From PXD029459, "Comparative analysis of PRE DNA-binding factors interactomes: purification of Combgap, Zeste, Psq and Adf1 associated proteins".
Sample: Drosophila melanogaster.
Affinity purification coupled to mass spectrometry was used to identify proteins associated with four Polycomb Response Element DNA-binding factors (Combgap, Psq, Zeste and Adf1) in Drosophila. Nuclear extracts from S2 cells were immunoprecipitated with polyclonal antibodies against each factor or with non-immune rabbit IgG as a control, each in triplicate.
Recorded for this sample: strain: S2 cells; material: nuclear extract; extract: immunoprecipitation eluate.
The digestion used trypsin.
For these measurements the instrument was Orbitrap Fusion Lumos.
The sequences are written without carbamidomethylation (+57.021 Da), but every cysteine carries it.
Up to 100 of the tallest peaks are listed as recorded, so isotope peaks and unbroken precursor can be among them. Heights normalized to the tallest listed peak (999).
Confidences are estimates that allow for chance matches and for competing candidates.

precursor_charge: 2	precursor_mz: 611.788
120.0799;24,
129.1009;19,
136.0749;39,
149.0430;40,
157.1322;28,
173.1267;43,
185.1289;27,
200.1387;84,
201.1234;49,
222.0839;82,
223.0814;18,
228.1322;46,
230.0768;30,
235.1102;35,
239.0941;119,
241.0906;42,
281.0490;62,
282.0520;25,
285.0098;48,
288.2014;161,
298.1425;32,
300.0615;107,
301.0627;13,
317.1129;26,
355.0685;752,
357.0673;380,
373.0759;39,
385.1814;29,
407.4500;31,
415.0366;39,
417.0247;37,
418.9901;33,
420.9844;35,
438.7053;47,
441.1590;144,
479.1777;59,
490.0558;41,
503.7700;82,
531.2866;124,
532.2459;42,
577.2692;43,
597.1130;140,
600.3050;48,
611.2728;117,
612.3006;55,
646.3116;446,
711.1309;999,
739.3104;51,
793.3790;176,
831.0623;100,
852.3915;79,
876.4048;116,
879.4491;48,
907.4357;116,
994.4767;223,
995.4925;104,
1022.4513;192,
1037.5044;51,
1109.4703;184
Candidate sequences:
- LSDNFN(deam)GADLR (near certain, 99%)
PTMs: deamidation on N6
Calculated monoisotopic mass: 1221.5626 Da
Matched intensity: 25%
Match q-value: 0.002
Measured neutral mass: 1221.561 Da
Peak assignments: y2 = 288.2014, y5 = 531.2866, y6 = 646.3116, y7 = 793.3790, y8 = 907.4357, y9 = 1022.4513, y10 = 1109.4703, b2 = 201.1234, b5 = 577.2692, b3-18 = 298.1425, a2 = 173.1267, imm F = 120.0799